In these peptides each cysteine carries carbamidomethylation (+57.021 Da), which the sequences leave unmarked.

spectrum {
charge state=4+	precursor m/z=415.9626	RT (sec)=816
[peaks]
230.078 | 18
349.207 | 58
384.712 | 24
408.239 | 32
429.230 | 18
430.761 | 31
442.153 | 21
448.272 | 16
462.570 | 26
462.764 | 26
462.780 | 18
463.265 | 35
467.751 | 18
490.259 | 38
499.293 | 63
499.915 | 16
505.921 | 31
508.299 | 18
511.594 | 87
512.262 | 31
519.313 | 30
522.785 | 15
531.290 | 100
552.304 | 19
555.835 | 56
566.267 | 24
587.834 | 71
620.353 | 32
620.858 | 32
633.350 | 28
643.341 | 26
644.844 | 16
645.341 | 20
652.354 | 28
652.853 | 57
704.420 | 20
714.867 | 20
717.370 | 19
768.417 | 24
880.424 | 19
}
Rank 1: GADNELHRPVM(ox)IHR
Probability: 90%
Alternative assignments: none
PTMs: oxidation on M11
Elemental formula: C69H113N25O21S
Calculated monoisotopic mass: 1659.8264 Da
Neutral mass: 1659.821 Da
Order not fixed by the main ion series: G1-A2, D3-N4, P9-R14
Marked peaks: y6 768.42 | y6^2 384.71 | y7^2 462.76 | y8^2 531.29 | y9^2 587.83 | y10^2 652.35 | y12^3 511.59 | y3-17 408.24 | y4-64 508.30 | y6-64 704.42 | y7-64^2 430.76 | y8-64^2 499.29 | y9-64^2 555.84 | y10-64^2 620.35 | y10-64^2 M+1 620.86

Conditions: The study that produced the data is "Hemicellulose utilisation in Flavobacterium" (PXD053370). The sample derives from Flavobacterium sp. F52. Sample details: strain: DSM2064 (UW101); material: whole cells; medium: minimal A medium with xyloglucan. Digested with trypsin. Acquired on Orbitrap Fusion.